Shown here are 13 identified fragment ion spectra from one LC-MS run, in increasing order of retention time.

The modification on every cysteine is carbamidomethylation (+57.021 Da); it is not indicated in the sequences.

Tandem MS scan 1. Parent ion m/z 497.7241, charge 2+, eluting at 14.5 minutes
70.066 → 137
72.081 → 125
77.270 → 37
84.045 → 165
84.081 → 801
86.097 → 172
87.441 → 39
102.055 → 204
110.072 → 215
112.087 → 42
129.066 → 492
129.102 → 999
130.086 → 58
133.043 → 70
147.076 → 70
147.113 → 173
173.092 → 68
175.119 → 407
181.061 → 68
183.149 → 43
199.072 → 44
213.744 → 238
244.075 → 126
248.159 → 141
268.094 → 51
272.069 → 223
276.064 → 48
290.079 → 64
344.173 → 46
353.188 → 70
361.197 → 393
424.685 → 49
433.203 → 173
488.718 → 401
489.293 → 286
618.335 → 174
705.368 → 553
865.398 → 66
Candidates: {"ECSEKWR": "confident"}
Monoisotopic mass: 993.4338 Da
Error: -0.2 ppm
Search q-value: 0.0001
Measured neutral mass: 993.434 Da
Peak labels: immonium E-H2O at 84.045; immonium K-NH3 at 84.081; a1 at 102.055; immonium R-NH3 at 112.087; immonium C(cam) at 133.043; y1 at 175.119; b2-H2O at 272.069; b2 at 290.079; y2-NH3 at 344.173; y5(2+) at 353.188; y2 at 361.197; y6-NH3(2+) at 424.685; y6(2+) at 433.203; prec-H2O(2+) at 488.718; y3 at 489.293; y4 at 618.335; y5 at 705.368; y6 at 865.398

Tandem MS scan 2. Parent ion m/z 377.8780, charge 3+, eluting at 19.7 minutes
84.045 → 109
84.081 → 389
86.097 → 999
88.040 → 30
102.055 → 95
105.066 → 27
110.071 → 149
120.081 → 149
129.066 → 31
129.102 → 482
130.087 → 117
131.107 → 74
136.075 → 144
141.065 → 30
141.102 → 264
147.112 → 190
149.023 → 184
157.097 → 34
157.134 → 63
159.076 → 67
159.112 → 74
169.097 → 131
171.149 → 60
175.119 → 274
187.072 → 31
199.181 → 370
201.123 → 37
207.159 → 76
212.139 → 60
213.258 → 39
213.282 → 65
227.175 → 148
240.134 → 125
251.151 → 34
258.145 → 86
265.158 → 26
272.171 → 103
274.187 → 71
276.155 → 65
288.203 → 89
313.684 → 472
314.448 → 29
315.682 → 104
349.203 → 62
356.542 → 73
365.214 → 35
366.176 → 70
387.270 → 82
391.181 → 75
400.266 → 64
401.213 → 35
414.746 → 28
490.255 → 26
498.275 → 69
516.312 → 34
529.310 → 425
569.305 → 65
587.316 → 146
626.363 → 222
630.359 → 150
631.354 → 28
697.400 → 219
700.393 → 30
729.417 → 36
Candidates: {"M[+15.9949]GVVVTEKPR": "confident"}
Monoisotopic mass: 1130.6118 Da
Error: +0.3 ppm
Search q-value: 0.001
Measured neutral mass: 1130.612 Da
Peak labels: immonium E-H2O at 84.045; immonium K-NH3 at 84.081; immonium E at 102.055; b2-CH4SO at 141.065; y1 at 175.119; b3-CH4SO at 240.134; y4(2+) at 265.158; y2 at 272.171; y5(2+) at 315.682; prec-CH4SO(3+) at 356.542; y6(2+) at 365.214; y3 at 400.266; y7(2+) at 414.746; y4 at 529.310; y5 at 630.359; y6 at 729.417

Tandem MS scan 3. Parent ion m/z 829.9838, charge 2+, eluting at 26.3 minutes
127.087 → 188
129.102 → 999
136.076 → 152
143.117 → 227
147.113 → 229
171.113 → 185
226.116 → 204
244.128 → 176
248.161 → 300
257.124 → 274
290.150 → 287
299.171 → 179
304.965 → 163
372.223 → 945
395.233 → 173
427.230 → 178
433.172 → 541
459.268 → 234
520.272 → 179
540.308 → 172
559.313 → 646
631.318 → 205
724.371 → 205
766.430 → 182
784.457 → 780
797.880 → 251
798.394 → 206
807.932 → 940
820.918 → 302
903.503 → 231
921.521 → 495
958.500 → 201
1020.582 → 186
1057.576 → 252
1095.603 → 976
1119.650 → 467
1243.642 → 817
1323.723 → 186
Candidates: {"AVQQIVVHPKPVSEK": "confident"}
Monoisotopic mass: 1657.9515 Da
Error: +0.9 ppm
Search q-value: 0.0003
Measured neutral mass: 1657.953 Da
Peak labels: y1-H2O at 129.102; a2 at 143.117; y1 at 147.113; b2 at 171.113; b3 at 299.171; b4 at 427.230; y5 at 559.313; y7 at 784.457; y8-H2O at 903.503; y8 at 921.521; y9 at 1020.582; y10 at 1119.650

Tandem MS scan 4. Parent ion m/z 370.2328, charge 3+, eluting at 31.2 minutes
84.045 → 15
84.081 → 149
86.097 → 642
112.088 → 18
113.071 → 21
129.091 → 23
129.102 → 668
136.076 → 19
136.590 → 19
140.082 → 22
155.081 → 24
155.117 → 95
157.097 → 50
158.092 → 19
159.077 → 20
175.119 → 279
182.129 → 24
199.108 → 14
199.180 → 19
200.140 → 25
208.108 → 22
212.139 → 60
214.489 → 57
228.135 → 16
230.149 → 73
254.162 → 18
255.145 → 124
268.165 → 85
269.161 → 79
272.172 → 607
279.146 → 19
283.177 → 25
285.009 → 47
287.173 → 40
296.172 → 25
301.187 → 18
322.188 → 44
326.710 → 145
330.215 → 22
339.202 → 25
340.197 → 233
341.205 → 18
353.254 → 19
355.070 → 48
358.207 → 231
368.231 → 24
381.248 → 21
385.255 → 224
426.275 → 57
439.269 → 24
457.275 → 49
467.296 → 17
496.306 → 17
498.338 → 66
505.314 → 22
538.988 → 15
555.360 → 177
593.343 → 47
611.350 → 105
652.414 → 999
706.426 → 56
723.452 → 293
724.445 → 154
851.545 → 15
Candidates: {"GSLPKQLLPR": "probable"}
Monoisotopic mass: 1107.6764 Da
Error: +0.1 ppm
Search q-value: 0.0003
Measured neutral mass: 1107.677 Da
Peak labels: immonium Q-NH3 at 84.045; immonium K-NH3 at 84.081; immonium L/I at 86.097; immonium R-NH3 at 112.088; y2(2+) at 136.590; y1-NH3 at 158.092; y1 at 175.119; a3 at 230.149; y2-H2O at 254.162; y2-NH3 at 255.145; y2 at 272.172; y3-NH3 at 368.231; y3 at 385.255; y7(2+) at 426.275; internal LPKQ at 467.296; y4 at 498.338; b6-H2O at 593.343; b6 at 611.350; b7-H2O at 706.426; y7 at 851.545

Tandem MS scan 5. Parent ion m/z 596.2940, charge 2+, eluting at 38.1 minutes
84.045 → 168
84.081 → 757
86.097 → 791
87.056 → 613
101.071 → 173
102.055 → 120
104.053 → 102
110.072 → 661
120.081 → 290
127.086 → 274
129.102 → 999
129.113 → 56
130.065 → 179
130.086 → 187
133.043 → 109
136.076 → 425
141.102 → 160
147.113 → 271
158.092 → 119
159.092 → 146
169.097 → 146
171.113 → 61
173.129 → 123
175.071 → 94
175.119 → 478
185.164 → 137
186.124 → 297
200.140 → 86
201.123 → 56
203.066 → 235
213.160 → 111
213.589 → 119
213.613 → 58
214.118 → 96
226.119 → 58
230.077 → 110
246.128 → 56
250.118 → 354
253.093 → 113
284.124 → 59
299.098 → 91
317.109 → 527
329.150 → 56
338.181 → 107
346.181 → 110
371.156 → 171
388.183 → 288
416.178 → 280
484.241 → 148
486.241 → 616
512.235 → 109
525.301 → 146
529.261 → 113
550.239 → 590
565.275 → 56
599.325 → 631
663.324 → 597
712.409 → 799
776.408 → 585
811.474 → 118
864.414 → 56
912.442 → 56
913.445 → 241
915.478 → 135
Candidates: {"SDNVLLGM[+15.9949]NGR": "confident"}
Monoisotopic mass: 1190.5714 Da
Error: +1.7 ppm
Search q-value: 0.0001
Measured neutral mass: 1190.573 Da
Peak labels: immonium L/I at 86.097; immonium N at 87.056; immonium M at 104.053; immonium R at 129.113; y1-NH3 at 158.092; a2 at 175.071; y1 at 175.119; b2 at 203.066; b3-H2O at 299.098; b3 at 317.109; y3 at 346.181; a4 at 388.183; b4 at 416.178; y5-CH4SO at 486.241; b5-NH3 at 512.235; b5 at 529.261; y5 at 550.239; y6-CH4SO at 599.325; y6 at 663.324; y7-CH4SO at 712.409; y7 at 776.408; y8-CH4SO at 811.474

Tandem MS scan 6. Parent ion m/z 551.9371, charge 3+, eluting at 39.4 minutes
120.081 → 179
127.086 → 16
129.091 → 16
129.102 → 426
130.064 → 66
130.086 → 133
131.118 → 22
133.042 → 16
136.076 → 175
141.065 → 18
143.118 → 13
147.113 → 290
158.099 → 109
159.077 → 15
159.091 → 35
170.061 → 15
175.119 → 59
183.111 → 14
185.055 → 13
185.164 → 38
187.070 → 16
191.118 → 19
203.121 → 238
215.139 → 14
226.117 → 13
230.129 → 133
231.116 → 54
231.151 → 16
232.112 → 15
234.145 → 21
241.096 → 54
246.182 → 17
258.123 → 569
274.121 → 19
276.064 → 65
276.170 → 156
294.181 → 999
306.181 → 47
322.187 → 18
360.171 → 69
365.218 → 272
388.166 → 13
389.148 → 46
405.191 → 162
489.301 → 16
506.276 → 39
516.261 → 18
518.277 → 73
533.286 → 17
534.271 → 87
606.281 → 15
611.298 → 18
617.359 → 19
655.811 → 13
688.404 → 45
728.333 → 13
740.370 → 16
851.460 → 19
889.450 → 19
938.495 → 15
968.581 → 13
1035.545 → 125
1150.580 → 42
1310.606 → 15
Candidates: {"MVICDPSYAQDKVK": "confident"}
Monoisotopic mass: 1652.7902 Da
Error: -0.4 ppm
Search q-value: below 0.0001
Measured neutral mass: 1652.789 Da
Peak labels: y1-H2O at 129.102; y1-NH3 at 130.086; immonium C(cam) at 133.042; immonium Y at 136.076; y1 at 147.113; a2 at 203.121; b2 at 231.116; y2 at 246.182; internal ICD at 389.148; y4 at 489.301; y9(2+) at 518.277; y5 at 617.359; y11(2+) at 655.811; y6 at 688.404; y7 at 851.460; y8 at 938.495; y9 at 1035.545; y10 at 1150.580; y11 at 1310.606

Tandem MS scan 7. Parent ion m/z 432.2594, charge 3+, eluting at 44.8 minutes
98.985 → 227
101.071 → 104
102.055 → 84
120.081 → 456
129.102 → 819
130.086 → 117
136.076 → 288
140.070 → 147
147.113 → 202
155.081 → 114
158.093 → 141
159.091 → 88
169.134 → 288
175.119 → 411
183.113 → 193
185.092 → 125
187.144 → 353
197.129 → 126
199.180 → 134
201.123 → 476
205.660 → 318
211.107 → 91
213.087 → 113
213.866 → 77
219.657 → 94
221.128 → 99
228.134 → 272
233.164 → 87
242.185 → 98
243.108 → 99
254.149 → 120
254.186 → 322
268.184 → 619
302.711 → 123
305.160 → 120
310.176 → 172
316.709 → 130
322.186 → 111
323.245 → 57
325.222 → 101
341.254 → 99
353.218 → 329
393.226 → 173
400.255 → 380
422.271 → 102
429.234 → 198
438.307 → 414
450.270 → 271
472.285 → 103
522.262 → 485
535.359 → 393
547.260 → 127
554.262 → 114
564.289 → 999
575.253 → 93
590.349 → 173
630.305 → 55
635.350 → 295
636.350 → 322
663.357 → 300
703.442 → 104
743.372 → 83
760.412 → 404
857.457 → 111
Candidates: {"LKVPPPVNQFR": "confident"}
Monoisotopic mass: 1293.7557 Da
Error: +0.5 ppm
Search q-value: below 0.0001
Measured neutral mass: 1293.756 Da
Peak labels: immonium Q at 101.071; immonium F at 120.081; y1-NH3 at 158.093; y1 at 175.119; b4(2+) at 219.657; b2 at 242.185; b5(2+) at 268.184; y2-NH3 at 305.160; b6(2+) at 316.709; y2 at 322.186; b3-H2O at 323.245; internal KVP at 325.222; b3 at 341.254; y7(2+) at 429.234; b4 at 438.307; b5 at 535.359; y4-NH3 at 547.260; y4 at 564.289; y5 at 663.357; y6 at 760.412; y7 at 857.457

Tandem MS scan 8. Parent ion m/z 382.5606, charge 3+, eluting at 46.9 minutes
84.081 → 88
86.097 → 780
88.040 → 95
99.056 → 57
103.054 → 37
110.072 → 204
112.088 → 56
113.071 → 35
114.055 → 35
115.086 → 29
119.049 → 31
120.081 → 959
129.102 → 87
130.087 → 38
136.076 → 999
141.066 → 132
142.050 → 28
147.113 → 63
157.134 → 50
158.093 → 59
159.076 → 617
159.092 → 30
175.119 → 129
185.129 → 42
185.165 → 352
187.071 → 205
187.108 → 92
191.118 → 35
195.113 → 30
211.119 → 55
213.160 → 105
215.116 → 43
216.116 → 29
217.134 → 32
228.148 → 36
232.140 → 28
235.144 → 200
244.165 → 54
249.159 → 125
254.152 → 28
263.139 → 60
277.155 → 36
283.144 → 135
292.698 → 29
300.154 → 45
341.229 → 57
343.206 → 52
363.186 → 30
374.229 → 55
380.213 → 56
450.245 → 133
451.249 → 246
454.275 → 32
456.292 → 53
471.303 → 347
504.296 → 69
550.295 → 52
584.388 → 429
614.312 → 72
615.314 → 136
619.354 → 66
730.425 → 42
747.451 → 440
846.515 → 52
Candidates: {"DALVYLARPK": "confident"}
Monoisotopic mass: 1144.6604 Da
Error: -0.4 ppm
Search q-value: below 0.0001
Measured neutral mass: 1144.660 Da
Peak labels: immonium K-NH3 at 84.081; immonium L/I at 86.097; a1 at 88.040; immonium R-NH3 at 112.088; y1-H2O at 129.102; y1-NH3 at 130.087; immonium Y at 136.076; y1 at 147.113; internal AL-CO at 157.134; a2 at 159.076; internal AL at 185.129; internal LV-CO at 185.165; b2 at 187.071; internal LV at 213.160; internal AR at 228.148; internal VY-CO at 235.144; y2 at 244.165; internal YL-CO at 249.159; internal VY at 263.139; internal YL at 277.155; y5(2+) at 292.698; b3 at 300.154; internal LAR at 341.229; y6(2+) at 374.229; y4-NH3 at 454.275; y4 at 471.303; internal YLAR at 504.296; y5 at 584.388; y6-NH3 at 730.425; y6 at 747.451; y7 at 846.515

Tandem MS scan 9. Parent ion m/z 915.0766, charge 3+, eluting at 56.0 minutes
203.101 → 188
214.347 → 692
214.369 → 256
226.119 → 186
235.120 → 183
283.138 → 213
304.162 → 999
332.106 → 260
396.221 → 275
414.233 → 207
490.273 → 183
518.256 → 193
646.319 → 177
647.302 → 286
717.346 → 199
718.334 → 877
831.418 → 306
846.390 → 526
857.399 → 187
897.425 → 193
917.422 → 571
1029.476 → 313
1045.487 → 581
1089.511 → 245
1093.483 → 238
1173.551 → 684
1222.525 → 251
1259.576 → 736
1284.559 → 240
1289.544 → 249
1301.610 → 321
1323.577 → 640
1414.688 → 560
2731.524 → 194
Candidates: {"IAPHAPSEGDNMSITEDM[+15.9949]IAEVDER": "probable"}
Monoisotopic mass: 2742.2113 Da
Error: -1.2 ppm
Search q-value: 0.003
Measured neutral mass: 2742.208 Da
Peak labels: y2 at 304.162; b5 at 490.273; y4 at 518.256; y5 at 647.302; y6 at 718.334; y7 at 831.418; b11 at 1089.511; y9 at 1093.483; y10 at 1222.525; y11-CH4SO at 1259.576; b13-H2O at 1289.544; y11 at 1323.577

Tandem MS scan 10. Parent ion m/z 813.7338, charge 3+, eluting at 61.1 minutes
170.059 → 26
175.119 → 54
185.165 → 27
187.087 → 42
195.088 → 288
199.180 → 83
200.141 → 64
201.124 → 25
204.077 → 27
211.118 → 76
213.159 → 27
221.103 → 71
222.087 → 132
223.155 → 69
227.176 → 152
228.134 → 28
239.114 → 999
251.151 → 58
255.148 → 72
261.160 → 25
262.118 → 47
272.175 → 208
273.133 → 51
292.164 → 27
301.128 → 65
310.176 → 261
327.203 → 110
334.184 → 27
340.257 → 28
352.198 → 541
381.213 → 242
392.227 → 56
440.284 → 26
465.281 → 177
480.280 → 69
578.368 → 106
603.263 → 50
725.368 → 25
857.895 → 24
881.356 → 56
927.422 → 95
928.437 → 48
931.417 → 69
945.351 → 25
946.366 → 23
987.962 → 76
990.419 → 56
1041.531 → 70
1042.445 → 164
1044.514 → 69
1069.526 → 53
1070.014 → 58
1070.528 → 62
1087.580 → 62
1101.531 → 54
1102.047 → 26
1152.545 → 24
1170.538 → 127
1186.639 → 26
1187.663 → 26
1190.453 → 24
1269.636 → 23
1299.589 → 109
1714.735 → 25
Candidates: {"THILLFSDNVEKDSDNMVAYK": "confident"}
Monoisotopic mass: 2438.1788 Da
Error: +0.3 ppm
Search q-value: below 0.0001
Measured neutral mass: 2438.180 Da
Peak labels: internal IL-CO at 199.180; a2 at 211.118; b2-H2O at 221.103; internal HI-CO at 223.155; internal IL at 227.176; b2 at 239.114; internal HI at 251.151; internal LF at 261.160; y2-H2O at 292.164; y2 at 310.176; b3-H2O at 334.184; internal ILL at 340.257; b3 at 352.198; y3 at 381.213; b4 at 465.281; y4 at 480.280; b5 at 578.368; y6 at 725.368; y15(2+) at 857.895; y8 at 927.422; y16(2+) at 931.417; y17(2+) at 987.962; b9 at 1041.531; y9 at 1042.445; y18(2+) at 1044.514; y10-H2O at 1152.545; y10 at 1170.538; b11 at 1269.636; y11 at 1299.589; y15 at 1714.735

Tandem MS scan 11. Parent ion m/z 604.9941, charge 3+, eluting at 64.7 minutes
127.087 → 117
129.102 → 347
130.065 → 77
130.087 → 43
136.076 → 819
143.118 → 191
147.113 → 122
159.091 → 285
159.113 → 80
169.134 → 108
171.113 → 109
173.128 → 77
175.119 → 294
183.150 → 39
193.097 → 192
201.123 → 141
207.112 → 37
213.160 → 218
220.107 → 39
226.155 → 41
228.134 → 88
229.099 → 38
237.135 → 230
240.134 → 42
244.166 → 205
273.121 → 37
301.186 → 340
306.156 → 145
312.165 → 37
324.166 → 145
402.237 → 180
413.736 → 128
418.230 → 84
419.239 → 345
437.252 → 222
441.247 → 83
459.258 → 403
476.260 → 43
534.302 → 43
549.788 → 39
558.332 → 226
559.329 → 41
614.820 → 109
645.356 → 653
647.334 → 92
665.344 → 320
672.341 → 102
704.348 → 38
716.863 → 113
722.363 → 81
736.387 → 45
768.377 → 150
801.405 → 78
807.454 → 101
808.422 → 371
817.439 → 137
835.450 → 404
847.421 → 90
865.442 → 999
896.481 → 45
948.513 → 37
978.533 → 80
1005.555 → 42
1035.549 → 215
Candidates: {"VHSLPMLGLGYSVGTGPK": "confident"}
Monoisotopic mass: 1811.9604 Da
Error: +0.0 ppm
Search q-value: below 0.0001
Measured neutral mass: 1811.960 Da
Peak labels: y1-H2O at 129.102; y1-NH3 at 130.087; immonium Y at 136.076; internal LG-CO at 143.118; y1 at 147.113; internal LG at 171.113; internal SL-CO at 173.128; internal SL at 201.123; y2-H2O at 226.155; internal GLG at 228.134; internal PM at 229.099; b2 at 237.135; y2 at 244.166; y3 at 301.186; b3-H2O at 306.156; b3 at 324.166; y4 at 402.237; b8(2+) at 418.230; b4-H2O at 419.239; b4 at 437.252; y5-H2O at 441.247; y5 at 459.258; b5 at 534.302; y7 at 645.356; b6-H2O at 647.334; b6 at 665.344; a8 at 807.454; y8 at 808.422; b8-H2O at 817.439; b8 at 835.450; y9 at 865.442; y10 at 978.533; b10 at 1005.555; y11 at 1035.549

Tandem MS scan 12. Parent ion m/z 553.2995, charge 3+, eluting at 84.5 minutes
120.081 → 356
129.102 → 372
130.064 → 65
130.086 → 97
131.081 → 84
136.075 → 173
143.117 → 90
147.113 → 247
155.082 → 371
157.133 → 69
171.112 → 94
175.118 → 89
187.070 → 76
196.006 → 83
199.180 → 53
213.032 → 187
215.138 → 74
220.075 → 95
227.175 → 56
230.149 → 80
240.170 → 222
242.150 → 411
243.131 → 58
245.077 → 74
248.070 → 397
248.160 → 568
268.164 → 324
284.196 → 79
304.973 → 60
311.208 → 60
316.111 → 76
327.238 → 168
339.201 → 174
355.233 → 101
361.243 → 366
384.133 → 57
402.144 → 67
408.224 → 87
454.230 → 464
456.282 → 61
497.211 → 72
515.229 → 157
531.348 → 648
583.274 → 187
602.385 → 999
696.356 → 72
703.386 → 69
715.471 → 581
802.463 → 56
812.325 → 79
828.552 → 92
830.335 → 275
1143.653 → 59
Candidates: {"SCPGIADELLAGILTK": "confident"}
Monoisotopic mass: 1656.8757 Da
Error: +0.6 ppm
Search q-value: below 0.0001
Measured neutral mass: 1656.877 Da
Peak labels: y1-H2O at 129.102; y1-NH3 at 130.086; internal GI-CO at 143.117; y1 at 147.113; internal PG at 155.082; internal GI at 171.112; internal AD at 187.070; internal LL-CO at 199.180; internal LT at 215.138; a2 at 220.075; internal LL at 227.175; y2-H2O at 230.149; internal GIA at 242.150; internal DE at 245.077; b2 at 248.070; y2 at 248.160; internal PGI at 268.164; internal GIL at 284.196; internal ADE at 316.111; internal PGIA at 339.201; internal LLAG at 355.233; y3 at 361.243; b4-H2O at 384.133; b4 at 402.144; internal PGIAD at 454.230; b5-H2O at 497.211; b5 at 515.229; y5 at 531.348; internal PGIADE at 583.274; y6 at 602.385; y7 at 715.471; b8-H2O at 812.325; y8 at 828.552; b8 at 830.335; y11 at 1143.653

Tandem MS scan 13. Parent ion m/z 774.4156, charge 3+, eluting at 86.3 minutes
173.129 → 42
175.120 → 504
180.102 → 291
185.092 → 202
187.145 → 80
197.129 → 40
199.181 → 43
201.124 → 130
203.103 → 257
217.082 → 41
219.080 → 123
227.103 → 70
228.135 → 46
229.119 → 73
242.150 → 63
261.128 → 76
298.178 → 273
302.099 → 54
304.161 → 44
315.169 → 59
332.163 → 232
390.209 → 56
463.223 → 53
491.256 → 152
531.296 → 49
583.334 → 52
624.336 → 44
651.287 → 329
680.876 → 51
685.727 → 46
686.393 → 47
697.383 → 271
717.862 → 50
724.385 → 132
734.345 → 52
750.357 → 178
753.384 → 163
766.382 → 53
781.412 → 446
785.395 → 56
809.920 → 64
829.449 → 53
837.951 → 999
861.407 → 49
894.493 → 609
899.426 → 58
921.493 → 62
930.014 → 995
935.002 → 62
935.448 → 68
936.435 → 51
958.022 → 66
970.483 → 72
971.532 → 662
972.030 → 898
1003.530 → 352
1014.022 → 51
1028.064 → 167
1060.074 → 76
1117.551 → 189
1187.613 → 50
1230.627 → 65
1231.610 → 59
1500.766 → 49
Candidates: {"TTIM[+15.9949]ALINSIIFANENIRDR": "confident"}
Monoisotopic mass: 2320.2209 Da
Error: +1.7 ppm
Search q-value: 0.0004
Measured neutral mass: 2320.225 Da
Peak labels: internal SI-CO at 173.129; y1 at 175.120; b2-H2O at 185.092; internal SI at 201.124; b2 at 203.103; internal M[+15.9949]A at 219.080; internal IN at 228.135; internal IM[+15.9949] at 261.128; b3-H2O at 298.178; internal INS at 315.169; internal IM[+15.9949]A at 332.163; b4 at 463.223; y10(2+) at 624.336; y11(2+) at 680.876; y12(2+) at 724.385; y13(2+) at 781.412; y6-NH3 at 785.395; y14-NH3(2+) at 829.449; y14(2+) at 837.951; y15(2+) at 894.493; y7-NH3 at 899.426; y16-NH3(2+) at 921.493; y16(2+) at 930.014; y8-NH3 at 970.483; y17-CH4SO(2+) at 971.532; y17-CH4SO(2+) 13C at 972.030; y17(2+) at 1003.530; y18(2+) at 1060.074; y9-NH3 at 1117.551; y10-NH3 at 1230.627

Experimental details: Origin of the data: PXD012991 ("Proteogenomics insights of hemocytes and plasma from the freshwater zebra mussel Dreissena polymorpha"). Organism(s): Dreissena polymorpha. Proteins run briefly into SDS-PAGE, excised as a single band, trypsin digested; peptides analysed by LC-MS/MS on a Q Exactive HF. Cleaved with trypsin.